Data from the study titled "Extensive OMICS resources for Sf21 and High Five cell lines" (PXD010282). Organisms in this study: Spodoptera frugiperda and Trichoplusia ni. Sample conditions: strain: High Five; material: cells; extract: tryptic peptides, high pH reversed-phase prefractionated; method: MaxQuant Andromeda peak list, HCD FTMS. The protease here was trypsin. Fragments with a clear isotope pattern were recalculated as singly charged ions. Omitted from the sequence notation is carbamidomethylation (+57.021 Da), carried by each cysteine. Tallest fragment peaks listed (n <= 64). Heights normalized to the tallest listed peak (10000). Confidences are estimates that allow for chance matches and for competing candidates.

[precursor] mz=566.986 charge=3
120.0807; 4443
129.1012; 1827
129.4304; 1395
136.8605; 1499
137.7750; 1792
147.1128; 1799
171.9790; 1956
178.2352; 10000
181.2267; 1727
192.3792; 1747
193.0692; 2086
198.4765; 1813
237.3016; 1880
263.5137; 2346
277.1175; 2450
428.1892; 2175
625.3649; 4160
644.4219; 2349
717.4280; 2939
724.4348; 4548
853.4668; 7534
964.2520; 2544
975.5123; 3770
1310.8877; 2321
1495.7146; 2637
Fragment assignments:
y1 +K 147.1128
y5 625.3649
y6 +V 724.4348
b6 717.4280
b8 +EE 975.5123
y1-H2O 129.1012
F immonium 120.0807
Candidate: KLLTNFEEVVEHLK (prob. 0.90)
Modifications: none
Elemental formula: C78H127N19O23
Monoisotopic mass: 1697.9352 Da
Share of listed intensity explained: 32%
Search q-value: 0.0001
Protein match: Metaxin-1 isoform X1 (LOC113503601, A0A7E5WMU3)
Taxon: Trichoplusia ni
Order not fixed by the main ion series: K1-F6, V10-L13